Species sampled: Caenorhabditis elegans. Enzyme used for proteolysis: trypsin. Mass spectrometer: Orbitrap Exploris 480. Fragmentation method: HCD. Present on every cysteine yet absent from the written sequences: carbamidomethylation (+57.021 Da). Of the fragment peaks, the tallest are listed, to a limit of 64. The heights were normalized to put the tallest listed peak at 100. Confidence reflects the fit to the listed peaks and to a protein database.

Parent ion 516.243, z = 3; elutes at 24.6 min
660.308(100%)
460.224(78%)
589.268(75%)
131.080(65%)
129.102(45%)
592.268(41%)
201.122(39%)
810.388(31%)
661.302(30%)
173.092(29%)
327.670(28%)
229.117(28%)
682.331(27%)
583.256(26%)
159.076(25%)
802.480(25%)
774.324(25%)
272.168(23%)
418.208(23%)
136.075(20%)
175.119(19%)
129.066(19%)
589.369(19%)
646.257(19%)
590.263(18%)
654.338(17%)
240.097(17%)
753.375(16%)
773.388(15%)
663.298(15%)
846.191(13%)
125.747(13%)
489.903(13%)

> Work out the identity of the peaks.
175.119: y(1), 460.224: y(4), 589.268: y(5), 660.308: y(6), 773.388: y(7), 159.076: b(2), 774.324: b(8), 131.080: a(2), 201.122: int. VE-CO, 229.117: int. VE

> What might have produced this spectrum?
SADSGVEQLAEGNNR
ID confidence: 99%

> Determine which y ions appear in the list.
y1, y4, y5, y6 and y7.

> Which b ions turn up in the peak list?
b2 and b8.

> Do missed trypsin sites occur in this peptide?
The peptide contains none.